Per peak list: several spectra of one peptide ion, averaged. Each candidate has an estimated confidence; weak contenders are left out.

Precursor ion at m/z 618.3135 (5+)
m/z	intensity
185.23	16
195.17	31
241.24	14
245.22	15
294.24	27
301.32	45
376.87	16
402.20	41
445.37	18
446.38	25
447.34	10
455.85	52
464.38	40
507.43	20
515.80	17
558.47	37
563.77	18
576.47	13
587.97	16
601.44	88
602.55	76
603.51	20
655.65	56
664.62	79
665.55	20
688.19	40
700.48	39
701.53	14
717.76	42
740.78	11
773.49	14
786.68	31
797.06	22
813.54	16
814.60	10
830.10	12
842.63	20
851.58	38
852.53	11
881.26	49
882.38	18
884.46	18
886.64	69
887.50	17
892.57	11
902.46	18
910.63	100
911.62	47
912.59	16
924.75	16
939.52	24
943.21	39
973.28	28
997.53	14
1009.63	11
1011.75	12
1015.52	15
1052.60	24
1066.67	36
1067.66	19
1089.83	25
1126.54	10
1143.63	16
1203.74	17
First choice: KEEDEDRQLPSPFEALHGVPLVHESTK, probability 0.99
Molecular formula: C135H211N37O46; Calculated mass: 3086.5309 Da; Matched intensity: 58%
Fragment ions: [(241.24, "b2-NH3+"), (301.32, "y5++"), (446.38, "y4-H2O+"), (455.85, "y8++"), (464.38, "y4+"), (515.80, "b8++"), (587.97, "y16+++"), (601.44, "y5+"), (664.62, "b11++"), (700.48, "y6+"), (701.53, "y6+ isotope"), (786.68, "b13++"), (797.06, "b21+++"), (813.54, "y7+"), (814.60, "y7+ isotope"), (830.10, "b22+++"), (881.26, "y16++"), (884.46, "b7-H2O+"), (886.64, "b15++"), (892.57, "y8-H2O+"), (902.46, "b7+"), (910.63, "y8+"), (911.62, "y8+ isotope"), (924.75, "y17++"), (943.21, "b16++"), (973.28, "y18++"), (1009.63, "y9+"), (1011.75, "b17++"), (1066.67, "y10+"), (1067.66, "y10+ isotope"), (1089.83, "b19++"), (1143.63, "b9+"), (1203.74, "y11+")]

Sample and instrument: The biological source of the sample is Zea mays. Fragmentation | HCD. Fragment tolerance: 0.5 m/z.